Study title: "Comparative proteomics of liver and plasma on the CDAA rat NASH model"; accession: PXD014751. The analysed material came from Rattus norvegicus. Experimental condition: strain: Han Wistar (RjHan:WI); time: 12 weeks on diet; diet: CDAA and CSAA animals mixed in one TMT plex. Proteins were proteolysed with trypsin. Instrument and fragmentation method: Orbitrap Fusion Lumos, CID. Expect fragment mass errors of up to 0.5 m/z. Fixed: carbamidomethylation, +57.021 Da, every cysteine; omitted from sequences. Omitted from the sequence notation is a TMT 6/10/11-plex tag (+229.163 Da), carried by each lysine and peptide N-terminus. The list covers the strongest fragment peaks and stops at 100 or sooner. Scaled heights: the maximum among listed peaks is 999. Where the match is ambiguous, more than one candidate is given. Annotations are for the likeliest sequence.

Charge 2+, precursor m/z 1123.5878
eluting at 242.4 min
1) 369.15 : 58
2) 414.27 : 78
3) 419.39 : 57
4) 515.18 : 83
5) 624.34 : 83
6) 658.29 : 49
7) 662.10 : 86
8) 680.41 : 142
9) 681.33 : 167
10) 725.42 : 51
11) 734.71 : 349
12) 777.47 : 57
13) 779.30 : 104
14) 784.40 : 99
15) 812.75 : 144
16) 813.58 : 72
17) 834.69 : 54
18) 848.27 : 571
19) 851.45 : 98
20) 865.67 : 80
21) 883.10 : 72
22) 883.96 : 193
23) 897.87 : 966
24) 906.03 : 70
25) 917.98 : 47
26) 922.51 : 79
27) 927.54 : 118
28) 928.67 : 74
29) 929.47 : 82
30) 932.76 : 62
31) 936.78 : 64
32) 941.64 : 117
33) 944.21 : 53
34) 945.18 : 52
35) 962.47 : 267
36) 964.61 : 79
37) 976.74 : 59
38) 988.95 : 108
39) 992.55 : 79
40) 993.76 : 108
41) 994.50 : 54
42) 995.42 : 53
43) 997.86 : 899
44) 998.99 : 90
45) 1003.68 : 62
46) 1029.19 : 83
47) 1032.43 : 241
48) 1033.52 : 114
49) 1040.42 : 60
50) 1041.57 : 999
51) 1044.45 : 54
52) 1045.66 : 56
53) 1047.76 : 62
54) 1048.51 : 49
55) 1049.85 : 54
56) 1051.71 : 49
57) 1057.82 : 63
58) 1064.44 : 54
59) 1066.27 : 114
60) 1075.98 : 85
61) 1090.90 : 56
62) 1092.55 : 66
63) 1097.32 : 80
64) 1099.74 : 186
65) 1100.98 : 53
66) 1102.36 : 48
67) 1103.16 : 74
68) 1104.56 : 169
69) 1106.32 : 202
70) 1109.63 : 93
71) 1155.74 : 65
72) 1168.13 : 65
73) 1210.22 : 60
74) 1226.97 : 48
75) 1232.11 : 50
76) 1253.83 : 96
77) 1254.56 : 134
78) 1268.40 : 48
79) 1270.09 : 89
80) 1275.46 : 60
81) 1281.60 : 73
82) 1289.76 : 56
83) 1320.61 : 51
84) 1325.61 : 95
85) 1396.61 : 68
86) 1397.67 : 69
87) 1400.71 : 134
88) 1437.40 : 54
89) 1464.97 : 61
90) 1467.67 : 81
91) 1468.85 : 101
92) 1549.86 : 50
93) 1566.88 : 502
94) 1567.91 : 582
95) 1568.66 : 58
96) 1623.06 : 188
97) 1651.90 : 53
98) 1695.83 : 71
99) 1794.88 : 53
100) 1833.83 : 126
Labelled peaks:
680.41 y7
779.30 y8 +V
992.55 y11 +AAA
414.27 b2 +LA
624.34 b4 +PI
725.42 b5 +T
812.75 b6 +S
927.54 b7 +D
1254.56 b10 +PTE
1325.61 b11 +A
1396.61 b12 +A
1467.67 b13 +A
1566.88 b14 +V
813.58 b6+i
928.67 b7+i
1397.67 b12+i
1567.91 b14+i
Putative peptide: LAPITSDPTEAAAVGAVEASF (0.90)
Elemental formula: C97[13C]4H161N22[15N]O34
Theoretical neutral mass: 2245.1681 Da
Error: -3.1 ppm
Share of listed intensity explained: 19%
Bond coverage: 10 of 20
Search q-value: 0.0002
Observed mass: 2245.161 Da
Specificity: one end was not made by the enzyme
Order not shown by the fragments: L1-A2, P3-I4, P8-E10, G15-F21